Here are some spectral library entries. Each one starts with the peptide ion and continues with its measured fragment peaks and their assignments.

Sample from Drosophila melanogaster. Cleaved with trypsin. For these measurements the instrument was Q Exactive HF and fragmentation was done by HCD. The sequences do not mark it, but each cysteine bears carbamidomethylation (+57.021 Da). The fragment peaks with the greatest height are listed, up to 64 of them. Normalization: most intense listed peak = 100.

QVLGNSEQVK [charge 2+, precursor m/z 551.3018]
-----
* 84.045 -> 22 [Imm-E-H2O],
* 84.081 -> 43 [Imm-K-NH3],
* 86.097 -> 100 [Imm-L/I],
* 101.071 -> 30 [a1],
* 110.072 -> 35,
* 125.108 -> 8,
* 129.067 -> 8,
* 129.102 -> 56 [y1-H2O],
* 130.086 -> 33 [y1-NH3],
* 141.102 -> 8,
* 143.118 -> 22,
* 145.097 -> 85,
* 147.113 -> 48 [y1],
* 154.351 -> 6,
* 155.118 -> 7,
* 169.097 -> 8,
* 171.113 -> 16,
* 173.092 -> 80,
* 175.119 -> 20,
* 181.097 -> 34,
* 182.129 -> 47,
* 183.113 -> 49,
* 195.076 -> 8,
* 199.108 -> 9,
* 200.140 -> 78 [a2],
* 210.124 -> 30 [b2-H2O],
* 219.605 -> 52,
* 219.631 -> 11,
* 228.135 -> 27 [b2],
* 239.095 -> 6,
* 240.135 -> 9,
* 244.129 -> 70,
* 246.181 -> 7 [y2],
* 252.135 -> 23,
* 257.160 -> 6,
* 323.211 -> 9 [b3-H2O],
* 324.193 -> 8 [b3-NH3],
* 344.194 -> 19,
* 348.169 -> 7,
* 357.215 -> 6 [y3-NH3],
* 380.168 -> 18,
* 425.725 -> 17,
* 465.221 -> 16,
* 475.235 -> 18,
* 534.301 -> 6,
* 539.235 -> 8,
* 540.281 -> 33,
* 542.294 -> 40 [prec-H2O++],
* 590.318 -> 25 [y5],
* 612.289 -> 29,
* 676.295 -> 9,
* 682.352 -> 23,
* 695.329 -> 40,
* 704.355 -> 9 [y6],
* 744.356 -> 7 [y7-NH3],
* 753.390 -> 16,
* 759.332 -> 33,
* 761.383 -> 79 [y7],
* 794.400 -> 17,
* 838.400 -> 9 [b8-H2O],
* 850.448 -> 9,
* 865.437 -> 25,
* 874.464 -> 68 [y8],
* 929.433 -> 8
-----
Posterior probability: 99%

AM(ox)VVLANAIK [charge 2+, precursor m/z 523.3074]
-----
* 74.061 -> 3,
* 84.045 -> 8,
* 84.081 -> 18 [Imm-K-NH3],
* 86.097 -> 65 [Imm-L/I],
* 89.071 -> 4,
* 102.055 -> 8,
* 110.072 -> 19,
* 120.081 -> 12,
* 127.087 -> 10,
* 129.102 -> 33 [y1-H2O],
* 130.086 -> 14 [y1-NH3],
* 136.076 -> 24,
* 138.055 -> 100,
* 141.102 -> 3,
* 147.113 -> 28 [y1],
* 154.247 -> 4,
* 155.081 -> 16 [b2-CH4SO],
* 157.098 -> 4,
* 169.097 -> 4,
* 171.149 -> 4,
* 175.119 -> 12,
* 185.165 -> 7,
* 199.144 -> 5,
* 202.054 -> 24,
* 213.160 -> 3,
* 215.138 -> 16,
* 218.638 -> 50,
* 219.080 -> 68 [b2],
* 219.117 -> 8,
* 231.171 -> 4,
* 235.144 -> 4,
* 243.134 -> 12,
* 246.123 -> 3,
* 253.093 -> 11,
* 257.124 -> 4 [int ANA],
* 260.197 -> 9 [y2],
* 268.165 -> 4,
* 272.171 -> 29,
* 293.113 -> 11,
* 299.172 -> 8 [int LAN],
* 318.148 -> 20 [b3],
* 331.234 -> 4 [y3],
* 339.204 -> 8,
* 340.148 -> 5,
* 370.209 -> 9 [int LANA],
* 389.221 -> 4,
* 410.239 -> 5,
* 445.278 -> 9 [y4],
* 469.279 -> 10,
* 482.278 -> 9,
* 490.793 -> 11,
* 491.807 -> 4,
* 505.250 -> 4,
* 516.314 -> 12 [y5],
* 537.338 -> 3 [b6-CH4SO],
* 568.348 -> 8,
* 617.337 -> 3,
* 628.367 -> 5,
* 629.399 -> 27 [y6],
* 646.374 -> 3,
* 728.470 -> 29 [y7],
* 793.436 -> 9,
* 802.421 -> 4,
* 827.536 -> 37 [y8]
-----
Posterior probability: 99%

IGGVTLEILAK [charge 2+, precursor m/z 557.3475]
-----
* 84.045 -> 4 [Imm-E-H2O],
* 84.081 -> 6 [Imm-K-NH3],
* 86.091 -> 5,
* 86.097 -> 100 [Imm-L/I],
* 110.072 -> 13,
* 119.696 -> 3,
* 120.081 -> 13,
* 126.176 -> 3,
* 126.231 -> 3,
* 129.102 -> 16 [y1-H2O],
* 130.086 -> 4 [y1-NH3],
* 136.076 -> 20,
* 143.118 -> 3 [a2],
* 147.112 -> 10 [y1],
* 154.245 -> 3,
* 156.076 -> 11,
* 171.112 -> 3 [b2],
* 173.091 -> 3,
* 175.120 -> 4,
* 178.134 -> 2,
* 187.070 -> 4,
* 187.109 -> 3,
* 196.145 -> 11,
* 197.129 -> 13,
* 201.123 -> 10 [y2-NH3],
* 214.155 -> 10,
* 215.139 -> 3,
* 216.123 -> 13,
* 218.149 -> 4 [y2],
* 222.590 -> 3,
* 224.139 -> 3,
* 225.124 -> 3,
* 227.174 -> 3,
* 228.134 -> 13 [b3],
* 234.145 -> 4,
* 242.150 -> 5,
* 249.160 -> 4,
* 268.164 -> 3,
* 274.232 -> 3,
* 274.263 -> 3,
* 299.209 -> 6,
* 331.234 -> 6 [y3],
* 361.199 -> 4,
* 365.181 -> 4,
* 402.501 -> 2,
* 423.470 -> 4,
* 423.550 -> 3,
* 423.655 -> 3,
* 429.231 -> 4,
* 442.278 -> 15,
* 457.260 -> 3,
* 475.229 -> 3,
* 529.285 -> 3,
* 549.320 -> 11,
* 561.323 -> 3,
* 624.308 -> 4,
* 652.365 -> 3 [b7-H2O],
* 688.410 -> 5,
* 760.884 -> 3,
* 761.435 -> 11,
* 787.491 -> 15 [y7],
* 803.439 -> 3,
* 874.492 -> 15,
* 1000.596 -> 10 [y10]
-----
Posterior probability: 99%